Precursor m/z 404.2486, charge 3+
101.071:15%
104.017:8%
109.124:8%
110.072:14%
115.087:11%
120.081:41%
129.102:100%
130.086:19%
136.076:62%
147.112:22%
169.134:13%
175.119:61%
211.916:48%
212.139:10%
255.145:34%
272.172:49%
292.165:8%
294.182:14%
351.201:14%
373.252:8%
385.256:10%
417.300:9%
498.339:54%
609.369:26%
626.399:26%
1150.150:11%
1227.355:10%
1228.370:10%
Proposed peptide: YKPPVQLIPR - secure
Modifications: none | Molecular formula: C58H95N15O13 | Monoisotopic mass: 1209.7234 Da | Matched intensity: 50% | Backbone bonds with an ion: 6 of 9 | Taxon: Bacillus subtilis | Observed mass: 1209.724 Da | Stretches of unproven order: Y1-K2, P3-V5
Annotation: imm(Q) at 101.071, imm(Y) at 136.076, y1+ at 175.119, y2-NH3+ at 255.145, y2+ at 272.172, b2+ at 292.165, int(PPV) at 294.182, y3+ at 385.256, y4+ at 498.339, y5-NH3+ at 609.369, y5+ at 626.399

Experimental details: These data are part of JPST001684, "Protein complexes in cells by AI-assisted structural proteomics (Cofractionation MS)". This sample is of Bacillus subtilis subsp. subtilis str. 168 origin. Recorded for this sample: strain: 168. Protease used: trypsin. The data come from Q Exactive.